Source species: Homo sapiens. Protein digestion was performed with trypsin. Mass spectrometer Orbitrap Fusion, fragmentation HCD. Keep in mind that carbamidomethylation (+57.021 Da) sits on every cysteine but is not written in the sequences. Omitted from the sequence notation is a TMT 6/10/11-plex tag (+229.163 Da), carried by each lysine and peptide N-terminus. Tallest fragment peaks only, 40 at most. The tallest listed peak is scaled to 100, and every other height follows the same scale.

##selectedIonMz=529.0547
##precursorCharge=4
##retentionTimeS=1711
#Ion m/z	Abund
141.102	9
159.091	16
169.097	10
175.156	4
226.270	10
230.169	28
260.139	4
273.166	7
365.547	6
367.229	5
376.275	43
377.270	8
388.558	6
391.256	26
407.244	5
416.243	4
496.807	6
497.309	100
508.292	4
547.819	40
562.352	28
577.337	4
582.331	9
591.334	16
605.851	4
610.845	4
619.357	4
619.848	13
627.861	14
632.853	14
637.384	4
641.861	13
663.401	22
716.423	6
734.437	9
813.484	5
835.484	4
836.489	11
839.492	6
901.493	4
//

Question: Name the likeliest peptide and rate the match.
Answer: HGKPTDSTPATWK
Certainty: firm
Could also be: none close

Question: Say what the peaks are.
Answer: y1 +K (376.275), y2 +W (562.352), y3 +T (663.401), y4 +A (734.437), y5²⁺ +P (416.243), b1 +H (367.229), b3²⁺ +GK (391.256), b6²⁺ +PTD (547.819), b6³⁺ (365.547), b7²⁺ +S (591.334), b8²⁺ +T (641.861), y2-NH3²⁺ (273.166), y4-H2O (716.423), y5-H2O (813.484), y5-H2O²⁺ (407.244), b7-H2O²⁺ (582.331), b8-H2O²⁺ (632.853), internal PA-CO (141.102), internal PA (169.097), immonium W (159.091), cleaved tag (230.169)

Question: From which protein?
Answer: H/ACA ribonucleoprotein complex subunit DKC1 (DKC1, O60832), residues 401 to 413.

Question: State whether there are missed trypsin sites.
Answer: Count: 0.

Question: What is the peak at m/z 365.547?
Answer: The identity of the m/z 365.547 peak is b6³⁺: the first 6 residues (HGKPTD), charge 3+.

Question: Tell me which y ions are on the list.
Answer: y1, y2, y3, y4 and y5.